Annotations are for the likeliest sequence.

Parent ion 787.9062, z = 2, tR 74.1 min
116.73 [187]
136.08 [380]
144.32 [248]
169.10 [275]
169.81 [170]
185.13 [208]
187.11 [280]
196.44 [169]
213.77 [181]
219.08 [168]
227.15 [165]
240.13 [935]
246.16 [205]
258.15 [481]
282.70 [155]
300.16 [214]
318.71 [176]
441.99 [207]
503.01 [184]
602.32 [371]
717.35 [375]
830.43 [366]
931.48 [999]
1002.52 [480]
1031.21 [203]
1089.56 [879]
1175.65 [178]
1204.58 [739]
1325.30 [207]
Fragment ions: y2 at 246.16, y5 at 602.32, y6 at 717.35, y7 at 830.43, y8 at 931.48, y9 at 1002.52, y10 at 1089.56, y11 at 1204.58, b2 at 187.11, b3 at 258.15, b2-H2O at 169.10, b3-H2O at 240.13, internal-AL at 185.13, internal-ALD at 300.16
Proposed sequence: VSALDSATLDQVEAR
Confidence: 99%
Molecular formula: C65H111N19O26 | Precursor mass error: +2.0 ppm | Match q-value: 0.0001 | Source protein: Dynactin 2 (p50) (DCTN2, A0A671Y654) | Position in protein: 302-316 | Organism: Sparus aurata | Observed mass: 1573.798 Da | Order not fixed by the main ion series: V1-S2, Q11-E13, A14-R15

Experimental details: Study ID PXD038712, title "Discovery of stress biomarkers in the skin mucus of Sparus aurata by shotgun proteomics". The sample was prepared from Sparus aurata. Experimental condition: material: skin mucus; treatment: hypoxia. Digestion was done with trypsin. MS used: Q Exactive.